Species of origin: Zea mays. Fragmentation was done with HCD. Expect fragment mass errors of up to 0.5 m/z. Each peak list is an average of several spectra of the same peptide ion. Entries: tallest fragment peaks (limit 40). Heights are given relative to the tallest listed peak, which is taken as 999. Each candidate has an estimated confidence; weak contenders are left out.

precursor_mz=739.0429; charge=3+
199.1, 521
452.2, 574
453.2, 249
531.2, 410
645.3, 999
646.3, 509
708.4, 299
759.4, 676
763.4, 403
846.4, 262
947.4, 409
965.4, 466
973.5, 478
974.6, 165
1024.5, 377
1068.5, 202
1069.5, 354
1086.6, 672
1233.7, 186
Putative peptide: GHGVTPDVTTYNTLLN[+0.9840]AWVR, 90%
Monoisotopic mass: 2214.1069 Da; Bonds covered: 7 of 19; Residues whose order the peaks leave open: G1-T5, P6-V8, Y11-N12, T13-L14, A17-R20
Peaks accounted for:
| m/z | ion |
|---|---|
| 452.2 | b5+ |
| 531.2 | y4+ |
| 646.3 | y5+ |
| 759.4 | y6+ |
| 763.4 | b8+ |
| 846.4 | b9-H2O+ |
| 947.4 | b10-H2O+ |
| 965.4 | b10+ |
| 973.5 | y8+ |
| 974.6 | y8+ M+1 |
| 1069.5 | y9-H2O+ |